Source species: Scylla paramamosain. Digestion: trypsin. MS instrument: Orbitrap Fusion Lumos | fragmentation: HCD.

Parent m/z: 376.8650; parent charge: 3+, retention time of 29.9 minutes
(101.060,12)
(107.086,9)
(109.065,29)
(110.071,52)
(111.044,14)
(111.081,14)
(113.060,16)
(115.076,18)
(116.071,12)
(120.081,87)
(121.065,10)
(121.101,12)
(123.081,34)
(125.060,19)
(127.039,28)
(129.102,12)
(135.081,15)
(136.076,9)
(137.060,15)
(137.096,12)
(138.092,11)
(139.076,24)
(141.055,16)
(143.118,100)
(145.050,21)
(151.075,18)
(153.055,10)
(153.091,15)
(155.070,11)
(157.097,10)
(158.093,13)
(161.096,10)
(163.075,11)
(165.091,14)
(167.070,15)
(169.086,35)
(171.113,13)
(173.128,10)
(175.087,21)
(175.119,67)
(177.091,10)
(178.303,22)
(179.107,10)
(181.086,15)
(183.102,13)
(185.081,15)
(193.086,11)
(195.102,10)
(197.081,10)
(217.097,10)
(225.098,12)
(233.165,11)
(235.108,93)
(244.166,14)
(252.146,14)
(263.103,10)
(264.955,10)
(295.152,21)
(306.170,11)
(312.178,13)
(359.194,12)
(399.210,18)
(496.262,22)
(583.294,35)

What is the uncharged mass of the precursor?
Take the m/z, subtract 1.00728, multiply what remains by 3, and you get 1127.573 Da.

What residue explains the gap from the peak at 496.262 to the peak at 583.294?
Subtraction gives 87.032, which matches the residue mass of serine (S) (87.032).

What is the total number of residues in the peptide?
Residues: 10.

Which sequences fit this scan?
GLDFISPSHR [0.99]

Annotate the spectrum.
110.07: Imm-H, 120.08: Imm-F, 143.12: a2, 158.09: y1-NH3, 171.11: b2, 175.12: y1, 295.15: y2-NH3, 312.18: y2, 399.21: y3, 496.26: y4, 583.29: y5